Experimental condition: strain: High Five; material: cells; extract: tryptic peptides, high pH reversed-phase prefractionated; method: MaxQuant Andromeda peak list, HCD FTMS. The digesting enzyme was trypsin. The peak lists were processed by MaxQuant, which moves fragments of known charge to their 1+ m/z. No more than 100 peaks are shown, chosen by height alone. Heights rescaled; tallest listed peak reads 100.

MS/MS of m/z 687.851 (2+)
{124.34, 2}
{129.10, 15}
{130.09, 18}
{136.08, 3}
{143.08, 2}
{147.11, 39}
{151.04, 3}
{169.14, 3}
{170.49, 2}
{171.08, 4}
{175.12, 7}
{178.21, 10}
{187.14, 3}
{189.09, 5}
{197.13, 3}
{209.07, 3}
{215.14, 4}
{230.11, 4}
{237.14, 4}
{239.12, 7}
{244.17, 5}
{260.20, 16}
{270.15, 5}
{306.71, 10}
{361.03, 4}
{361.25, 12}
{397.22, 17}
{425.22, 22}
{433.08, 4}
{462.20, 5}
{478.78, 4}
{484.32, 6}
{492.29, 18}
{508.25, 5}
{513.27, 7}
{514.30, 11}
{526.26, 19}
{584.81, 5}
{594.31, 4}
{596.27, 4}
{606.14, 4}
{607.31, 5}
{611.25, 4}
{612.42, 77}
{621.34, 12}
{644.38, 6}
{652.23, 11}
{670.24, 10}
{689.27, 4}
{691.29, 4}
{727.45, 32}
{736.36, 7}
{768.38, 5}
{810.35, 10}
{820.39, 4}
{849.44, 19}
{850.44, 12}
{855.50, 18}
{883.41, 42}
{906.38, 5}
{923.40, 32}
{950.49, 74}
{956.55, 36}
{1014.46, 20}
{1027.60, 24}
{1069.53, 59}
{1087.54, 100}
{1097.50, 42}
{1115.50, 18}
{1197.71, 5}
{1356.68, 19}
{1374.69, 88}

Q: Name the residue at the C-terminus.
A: K, lysine.

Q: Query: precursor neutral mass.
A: Neutral mass: 1373.687 Da; formula: (m/z − 1.00728) × 2.

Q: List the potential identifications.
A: {"STVHTLEDMTIK": "confident, 99%"}

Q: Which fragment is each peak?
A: 129.10: y(1)-H2O | 130.09: y(1)-NH3 | 147.11: y(1) | 171.08: b(2)-H2O | 187.14: internal-TL-CO | 189.09: b(2) | 197.13: internal-TL-H2O | 215.14: internal-TL | 237.14: internal-VH | 239.12: internal-HT | 260.20: y(2) | 270.15: b(3)-H2O | 361.25: y(3) | 397.22: a(4) | 425.22: b(4) | 492.29: y(4) | 508.25: b(5)-H2O | 526.26: b(5) | 584.81: y(10)-H2O^2 | 607.31: y(5) | 621.34: b(6)-H2O | 736.36: y(6) | 768.38: b(7) | 849.44: y(7) | 883.41: b(8) | 950.49: y(8) | 1014.46: b(9) | 1069.53: y(9)-H2O | 1087.54: y(9) | 1097.50: b(10)-H2O | 1115.50: b(10) | 1374.69: p

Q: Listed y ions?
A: y1, y2, y3, y4, y5, y6, y7, y8 and y9.

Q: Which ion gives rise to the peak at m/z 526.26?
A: That's b(5) at m/z 526.26, in other words the first 5 residues (STVHT), charge 1+.

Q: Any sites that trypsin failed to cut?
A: No missed cleavages.